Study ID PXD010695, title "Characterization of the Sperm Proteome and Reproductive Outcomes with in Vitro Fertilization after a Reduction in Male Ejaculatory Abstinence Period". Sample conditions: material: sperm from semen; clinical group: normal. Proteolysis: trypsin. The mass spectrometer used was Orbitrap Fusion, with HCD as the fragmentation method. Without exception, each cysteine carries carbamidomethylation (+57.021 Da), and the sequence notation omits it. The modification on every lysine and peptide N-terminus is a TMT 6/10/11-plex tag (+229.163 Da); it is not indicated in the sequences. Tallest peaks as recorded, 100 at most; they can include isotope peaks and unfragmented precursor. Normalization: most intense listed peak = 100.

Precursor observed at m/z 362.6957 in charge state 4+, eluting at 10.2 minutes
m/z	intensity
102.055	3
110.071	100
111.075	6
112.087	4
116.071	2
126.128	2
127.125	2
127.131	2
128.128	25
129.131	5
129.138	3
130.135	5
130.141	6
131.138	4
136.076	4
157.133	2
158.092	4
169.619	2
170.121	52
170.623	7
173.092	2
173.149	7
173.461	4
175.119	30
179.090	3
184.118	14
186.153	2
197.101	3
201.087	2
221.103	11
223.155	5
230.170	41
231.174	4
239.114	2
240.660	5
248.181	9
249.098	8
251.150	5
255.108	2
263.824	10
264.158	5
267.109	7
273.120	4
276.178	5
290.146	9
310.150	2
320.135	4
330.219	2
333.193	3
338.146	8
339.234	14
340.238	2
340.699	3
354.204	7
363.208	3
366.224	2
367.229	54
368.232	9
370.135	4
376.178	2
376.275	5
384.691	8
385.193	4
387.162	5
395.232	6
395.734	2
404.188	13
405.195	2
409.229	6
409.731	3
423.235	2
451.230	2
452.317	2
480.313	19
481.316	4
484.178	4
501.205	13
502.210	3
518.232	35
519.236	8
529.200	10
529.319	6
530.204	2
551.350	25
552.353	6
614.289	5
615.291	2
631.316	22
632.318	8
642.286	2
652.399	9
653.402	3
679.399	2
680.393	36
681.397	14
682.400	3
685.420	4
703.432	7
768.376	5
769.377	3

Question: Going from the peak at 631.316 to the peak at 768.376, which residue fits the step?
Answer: Gap: 137.060 | Match: histidine (H) | Residue mass: 137.059

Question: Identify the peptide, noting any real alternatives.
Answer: HLAQ[Deamidated]HLNNDR
Chance of being right: 0.99
Also possible: nothing close

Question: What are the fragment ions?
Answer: [(110.071, "imm(H)"), (111.075, "imm(H) 13C"), (112.087, "imm(R-NH3)"), (126.128, "reporter ion"), (127.125, "reporter ion"), (127.131, "reporter ion"), (128.128, "reporter ion"), (129.131, "reporter ion"), (129.138, "reporter ion"), (130.135, "reporter ion"), (130.141, "reporter ion"), (131.138, "reporter ion"), (158.092, "y1-NH3"), (173.092, "int(AQ[Deamidated]-CO)"), (175.119, "y1"), (184.118, "b1^2+"), (201.087, "int(AQ[Deamidated])"), (223.155, "int(HL-CO)"), (230.170, "intact tag"), (231.174, "intact tag 13C"), (239.114, "int(Q[Deamidated]H-CO)"), (240.660, "b2^2+"), (251.150, "int(HL)"), (267.109, "int(Q[Deamidated]H)"), (273.120, "y2-NH3"), (276.178, "b3^2+"), (290.146, "y2"), (338.146, "int(AQ[Deamidated]H)"), (339.234, "a1"), (340.238, "a1 13C"), (340.699, "b4^2+"), (367.229, "b1"), (368.232, "b1 13C"), (376.178, "y6-NH3^2+"), (384.691, "y6^2+"), (385.193, "y6^2+ 13C"), (387.162, "y3-NH3"), (404.188, "y3"), (405.195, "y3 13C"), (409.229, "b5^2+"), (409.731, "b5^2+ 13C"), (451.230, "int(LAQ[Deamidated]H)"), (452.317, "a2"), (480.313, "b2"), (481.316, "b2 13C"), (501.205, "y4-NH3"), (502.210, "y4-NH3 13C"), (518.232, "y4"), (519.236, "y4 13C"), (551.350, "b3"), (552.353, "b3 13C"), (614.289, "y5-NH3"), (615.291, "y5-NH3 13C"), (631.316, "y5"), (632.318, "y5 13C"), (652.399, "a4"), (653.402, "a4 13C"), (680.393, "b4"), (681.397, "b4 13C"), (682.400, "b4 13C2"), (768.376, "y6"), (769.377, "y6 13C")]

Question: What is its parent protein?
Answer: Semenogelin-1 (SEMG1, P04279), residues 448 to 457.